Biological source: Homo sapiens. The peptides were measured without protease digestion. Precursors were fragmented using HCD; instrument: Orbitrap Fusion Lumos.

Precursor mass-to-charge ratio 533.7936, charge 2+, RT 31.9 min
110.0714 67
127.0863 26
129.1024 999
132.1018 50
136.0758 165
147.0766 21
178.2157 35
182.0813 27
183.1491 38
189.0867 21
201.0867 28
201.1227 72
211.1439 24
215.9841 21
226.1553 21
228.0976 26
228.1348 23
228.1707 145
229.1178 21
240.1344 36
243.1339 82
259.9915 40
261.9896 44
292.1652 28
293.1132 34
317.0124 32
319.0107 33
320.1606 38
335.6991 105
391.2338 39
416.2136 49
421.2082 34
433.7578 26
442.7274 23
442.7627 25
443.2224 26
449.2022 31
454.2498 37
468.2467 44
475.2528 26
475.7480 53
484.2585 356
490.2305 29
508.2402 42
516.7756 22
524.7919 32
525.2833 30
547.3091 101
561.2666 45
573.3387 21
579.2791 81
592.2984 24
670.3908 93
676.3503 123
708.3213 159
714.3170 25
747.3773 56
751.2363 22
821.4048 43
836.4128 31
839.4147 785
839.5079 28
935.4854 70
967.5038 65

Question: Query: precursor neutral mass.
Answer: Computed: 1065.573 Da. Method: (m/z − 1.00728) × 2.

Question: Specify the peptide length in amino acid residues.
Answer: Residues: 9.

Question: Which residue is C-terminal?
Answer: Leucine or isoleucine, written L/I.

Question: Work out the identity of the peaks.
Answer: 132.10 y1 +L, 547.31 y5, 676.35 y6 +E, 839.41 y7 +Y, 967.50 y8 +K, 484.26 y8^2, 228.17 b2 +VK, 391.23 b3 +Y, 935.49 b8, 468.25 b8^2, 243.13 y2-18, 821.40 y7-18, 475.25 y8-18^2, 475.75 y8-17^2, 211.14 b2-17, 524.79 precursor-18^2, 525.28 precursor-17^2, 201.09 internal-AE, 292.17 internal-KY, 293.11 internal-YE, 416.21 internal-EKSA, 421.21 internal-KYE, 508.24 internal-YEKS, 136.08 Y immonium

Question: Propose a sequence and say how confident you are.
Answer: VKYEKSAEL 99%

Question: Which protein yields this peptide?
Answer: Uncharacterized protein KIAA1671 (KIAA1671, Q9BY89), residues 524 to 532.

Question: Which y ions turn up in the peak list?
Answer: y1, y5, y6, y7 and y8.

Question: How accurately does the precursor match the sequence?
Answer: The error is +1.9 ppm relative to the theoretical m/z of 533.7926.